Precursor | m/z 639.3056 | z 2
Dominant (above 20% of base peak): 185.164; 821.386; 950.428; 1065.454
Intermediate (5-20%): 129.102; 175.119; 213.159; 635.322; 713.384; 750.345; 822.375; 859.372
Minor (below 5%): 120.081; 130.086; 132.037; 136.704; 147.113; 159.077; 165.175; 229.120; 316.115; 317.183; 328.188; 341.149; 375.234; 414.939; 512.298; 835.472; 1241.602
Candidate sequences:
- VIDEKGVDC[Carbamidomethyl]DK - 0.90
Error: -0.2 ppm | Matched intensity: 68% | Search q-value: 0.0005 | Order taken from the database: V1-I2, K5-D10
Fragment ions: 1065.454 (y9), 185.164 (a2), 950.428 (y8), 821.386 (y7), 129.102 (y1-H2O), 213.159 (b2), 328.188 (b3), 147.113 (y1), 229.120 (internal ID), 130.086 (y1-NH3)

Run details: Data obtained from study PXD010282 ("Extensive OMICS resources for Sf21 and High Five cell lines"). Species listed for the study: Spodoptera frugiperda and Trichoplusia ni. Sample conditions: strain: High Five; material: cells; extract: tryptic peptides, high pH reversed-phase prefractionated; method: MaxQuant Andromeda peak list, HCD FTMS. For digestion, trypsin was used. The software merged each recognised isotope cluster into one peak at charge 1.